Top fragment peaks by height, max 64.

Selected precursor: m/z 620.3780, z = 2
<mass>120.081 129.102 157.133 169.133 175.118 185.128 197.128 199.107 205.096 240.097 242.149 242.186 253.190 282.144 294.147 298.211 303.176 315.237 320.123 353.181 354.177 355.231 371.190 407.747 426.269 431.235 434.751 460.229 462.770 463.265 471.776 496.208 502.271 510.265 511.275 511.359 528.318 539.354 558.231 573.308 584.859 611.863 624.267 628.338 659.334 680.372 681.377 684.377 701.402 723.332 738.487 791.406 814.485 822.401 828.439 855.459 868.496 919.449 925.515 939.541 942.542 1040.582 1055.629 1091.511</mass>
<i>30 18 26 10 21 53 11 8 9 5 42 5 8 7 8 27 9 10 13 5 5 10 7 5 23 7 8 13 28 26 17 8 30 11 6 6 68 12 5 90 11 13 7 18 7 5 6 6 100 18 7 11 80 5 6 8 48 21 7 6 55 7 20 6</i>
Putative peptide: ALLQLKAAQGAR (prob. 99%)
PTMs: none
Chemical formula: C54H98N18O15
Matched intensity: 65%
Backbone bonds with an ion: 10 of 11
Taxon: Homo sapiens
Precursor neutral mass: 1238.741 Da
Order taken from the database: G10-A11
Matched peaks:
* 157.133 = a2+
* 175.118 = y1+
* 185.128 = b2+
* 242.149 = internal LQ
* 242.186 = internal LK
* 298.211 = b3+
* 303.176 = y3+
* 355.231 = internal LLQ
* 407.747 = y8++
* 426.269 = b4+
* 431.235 = y4+
* 463.265 = y9-NH3++
* 471.776 = y9++
* 502.271 = y5+
* 511.359 = a5+
* 528.318 = y10++
* 539.354 = b5+
* 573.308 = y6+
* 584.859 = y11++
* 611.863 = p-NH3++
* 684.377 = y7-NH3+
* 701.402 = y7+
* 738.487 = b7+
* 814.485 = y8+
* 925.515 = y9-NH3+
* 942.542 = y9+
* 1055.629 = y10+

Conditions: Source species: Homo sapiens. The proteins were cleaved with trypsin. MS2 fragmentation method: HCD.